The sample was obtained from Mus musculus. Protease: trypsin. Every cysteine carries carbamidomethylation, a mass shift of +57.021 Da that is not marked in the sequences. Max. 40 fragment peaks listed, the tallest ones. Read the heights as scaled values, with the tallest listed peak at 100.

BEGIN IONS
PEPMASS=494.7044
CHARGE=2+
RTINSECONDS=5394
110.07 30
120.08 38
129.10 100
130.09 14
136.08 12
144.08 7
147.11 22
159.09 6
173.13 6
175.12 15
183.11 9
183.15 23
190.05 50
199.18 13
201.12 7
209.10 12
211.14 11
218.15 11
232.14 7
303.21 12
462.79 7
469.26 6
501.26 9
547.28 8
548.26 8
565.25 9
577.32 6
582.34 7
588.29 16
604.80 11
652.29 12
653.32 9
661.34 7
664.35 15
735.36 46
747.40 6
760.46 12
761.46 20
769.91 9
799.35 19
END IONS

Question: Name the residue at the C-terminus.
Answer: R (arginine).

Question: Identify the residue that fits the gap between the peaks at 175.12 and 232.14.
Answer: The spacing of 57.02 matches glycine (G), whose residue mass is 57.02.

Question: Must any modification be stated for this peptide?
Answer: Yep: acetylation on the N-terminus, oxidation on M1 and oxidation on M5.

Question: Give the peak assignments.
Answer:
175.12  y1
232.14  y2
565.25  y4
652.29  y5
799.35  y6
190.05  b1
501.26  y4-CH4SO
588.29  y5-CH4SO
735.36  y6-CH4SO
120.08  Imm-F
159.09  Imm-W

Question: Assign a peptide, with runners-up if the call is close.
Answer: [+42.0106]-M[+15.9949]FSWM[+15.9949]GR - 0.99

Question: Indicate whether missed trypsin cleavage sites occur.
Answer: The peptide contains none.

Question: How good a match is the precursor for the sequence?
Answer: Since the calculated m/z is 494.7044, the error works out to 0.0 ppm.